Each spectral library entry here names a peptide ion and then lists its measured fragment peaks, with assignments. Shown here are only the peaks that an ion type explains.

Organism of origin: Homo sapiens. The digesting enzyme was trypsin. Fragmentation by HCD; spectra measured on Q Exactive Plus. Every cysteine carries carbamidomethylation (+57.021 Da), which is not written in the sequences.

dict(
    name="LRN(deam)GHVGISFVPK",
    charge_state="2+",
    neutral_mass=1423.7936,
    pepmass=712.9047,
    ions={110.072: (30, "Imm-H"), 120.081: (19, "Imm-F"), 129.102: (34, "y1-18"), 130.086: (13, "y1-17"), 147.113: (23, "y1"), 197.128: (10, "int(VP)"), 226.154: (16, "y2-18"), 244.166: (100, "y2"), 258.144: (11, "int(GIS)"), 368.201: (15, "b7(2+)"), 385.219: (27, "b3"), 424.742: (14, "b8(2+)"), 459.252: (39, "b9-18(2+)"), 468.260: (21, "b9(2+)"), 532.786: (34, "b10-18(2+)"), 541.793: (24, "b10(2+)"), 591.323: (15, "b11(2+)"), 1082.561: (12, "b10"), 1153.646: (41, "a11"), 1181.640: (48, "b11")}
)
Posterior probability: 95%